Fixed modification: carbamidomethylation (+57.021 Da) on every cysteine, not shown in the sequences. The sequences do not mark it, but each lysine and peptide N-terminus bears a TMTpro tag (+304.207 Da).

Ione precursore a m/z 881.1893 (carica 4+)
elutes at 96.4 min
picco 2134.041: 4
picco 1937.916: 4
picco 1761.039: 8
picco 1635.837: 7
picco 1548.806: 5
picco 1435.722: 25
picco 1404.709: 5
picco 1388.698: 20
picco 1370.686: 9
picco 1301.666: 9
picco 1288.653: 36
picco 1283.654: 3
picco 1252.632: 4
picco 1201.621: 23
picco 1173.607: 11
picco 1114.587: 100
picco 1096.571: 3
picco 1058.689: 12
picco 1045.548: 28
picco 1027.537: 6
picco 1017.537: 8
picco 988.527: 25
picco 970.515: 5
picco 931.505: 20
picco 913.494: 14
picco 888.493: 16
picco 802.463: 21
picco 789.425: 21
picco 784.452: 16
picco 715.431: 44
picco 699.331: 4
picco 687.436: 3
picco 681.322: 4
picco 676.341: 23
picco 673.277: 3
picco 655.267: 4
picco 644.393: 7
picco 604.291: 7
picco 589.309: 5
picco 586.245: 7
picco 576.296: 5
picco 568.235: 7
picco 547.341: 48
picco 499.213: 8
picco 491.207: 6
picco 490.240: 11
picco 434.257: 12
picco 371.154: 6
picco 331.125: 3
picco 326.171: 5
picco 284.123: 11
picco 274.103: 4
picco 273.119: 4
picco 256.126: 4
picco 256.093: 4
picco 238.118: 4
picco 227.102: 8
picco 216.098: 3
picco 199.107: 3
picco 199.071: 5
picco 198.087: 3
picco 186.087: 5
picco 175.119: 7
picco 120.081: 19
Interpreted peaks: 175.119 -> y1 +R | 490.240 -> y3 +WE | 589.309 -> y4 +V | 676.341 -> y5 +S | 789.425 -> y6 +L | 888.493 -> y7 +V | 1017.537 -> y8 +E | 1114.587 -> y9 +P | 1201.621 -> y10 +S | 1288.653 -> y11 +S | 1435.722 -> y12 +F | 1548.806 -> y13 +L | 1635.837 -> y14 +S | 2134.041 -> y20 | 434.257 -> b1 +E | 547.341 -> b2 +L | 644.393 -> b3 +P | 715.431 -> b4 +A | 802.463 -> b5 +S | 931.505 -> b6 +E | 988.527 -> b7 +G | 1045.548 -> b8 +G | 1173.607 -> b10 +AG | 1301.666 -> b11 +Q | 1388.698 -> b12 +S | 1096.571 -> y9-H2O | 784.452 -> b5-H2O | 913.494 -> b6-H2O | 970.515 -> b7-H2O | 1027.537 -> b8-H2O | 1283.654 -> b11-H2O | 1370.686 -> b12-H2O | 687.436 -> a4 | 186.087 -> internal GQ | 198.087 -> internal QS-H2O | 199.107 -> internal PE-CO | 216.098 -> internal QS | 227.102 -> internal PE | 256.093 -> internal SEG-H2O | 273.119 -> internal GQS | 274.103 -> internal SEG | 284.123 -> internal PAD | 326.171 -> internal PEV | 331.125 -> internal SEGG | 371.154 -> internal SPAD | 499.213 -> internal PASEGG | 120.081 -> F immonium
First choice: ELPASEGGAGQSPADSGASLFSSPEVLSVWER [99%]
PTMs: only the fixed ones | Chemical formula: C147[13C]7H238N38[15N]2O54 | Calculated monoisotopic mass: 3520.7283 Da | Precursor mass error: -0.0 ppm | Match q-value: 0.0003 | Taxon: Rattus norvegicus | Measured neutral mass: 3520.728 Da | Order not shown by the fragments: A9-G10, P13-A18, W30-E31

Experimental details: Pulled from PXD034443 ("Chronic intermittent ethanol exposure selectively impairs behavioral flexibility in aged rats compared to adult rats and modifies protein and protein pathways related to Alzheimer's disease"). Species: Rattus norvegicus. Digestion: trypsin. The mass spectrometer was Q Exactive HF.